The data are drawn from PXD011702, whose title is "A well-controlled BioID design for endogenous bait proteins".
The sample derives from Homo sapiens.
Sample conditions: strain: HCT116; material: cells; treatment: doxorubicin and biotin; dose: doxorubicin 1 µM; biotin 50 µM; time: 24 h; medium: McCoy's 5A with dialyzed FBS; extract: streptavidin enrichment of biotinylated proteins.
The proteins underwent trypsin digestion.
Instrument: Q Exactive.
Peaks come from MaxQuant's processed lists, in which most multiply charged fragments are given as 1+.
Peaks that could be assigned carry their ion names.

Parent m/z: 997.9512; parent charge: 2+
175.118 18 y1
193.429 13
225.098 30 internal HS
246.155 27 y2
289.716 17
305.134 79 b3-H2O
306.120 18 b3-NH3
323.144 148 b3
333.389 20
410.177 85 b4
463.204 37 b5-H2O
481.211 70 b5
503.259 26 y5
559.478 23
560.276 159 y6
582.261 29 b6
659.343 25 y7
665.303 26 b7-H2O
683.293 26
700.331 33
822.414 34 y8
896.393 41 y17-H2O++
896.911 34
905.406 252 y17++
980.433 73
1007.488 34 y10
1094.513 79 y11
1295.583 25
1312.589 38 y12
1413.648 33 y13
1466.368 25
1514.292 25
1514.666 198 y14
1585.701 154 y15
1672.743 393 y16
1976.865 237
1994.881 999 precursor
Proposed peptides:
  NAHSATTW(diox)SGQYVGGAEAR - 90%
Matched intensity: 85% | Source protein: Streptavidin (P22629) | Species: Streptomyces avidinii